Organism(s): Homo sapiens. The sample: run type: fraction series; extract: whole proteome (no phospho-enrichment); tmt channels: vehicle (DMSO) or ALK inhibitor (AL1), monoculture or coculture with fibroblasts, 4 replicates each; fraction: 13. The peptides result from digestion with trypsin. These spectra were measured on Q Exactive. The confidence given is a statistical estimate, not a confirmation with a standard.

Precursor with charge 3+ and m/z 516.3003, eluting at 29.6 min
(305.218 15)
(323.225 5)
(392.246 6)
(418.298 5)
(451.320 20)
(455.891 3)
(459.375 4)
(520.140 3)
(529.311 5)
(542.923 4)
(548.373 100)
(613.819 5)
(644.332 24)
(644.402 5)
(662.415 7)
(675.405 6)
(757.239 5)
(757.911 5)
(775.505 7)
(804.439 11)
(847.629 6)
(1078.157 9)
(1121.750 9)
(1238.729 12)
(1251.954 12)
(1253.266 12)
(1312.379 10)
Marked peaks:
392.246 → b1
451.320 → y1
529.311 → b2
548.373 → y2
644.332 → b3
644.402 → y3-H2O
662.415 → y3
775.505 → y4
Best candidate: (tmtpro)-SHDQLNPK(tmtpro) 0.99
Modifications: a TMTpro tag on the N-terminus and a TMTpro tag on K8 | Share of listed intensity explained: 55% | Bond coverage: 7 of 7 | Taxon: Homo sapiens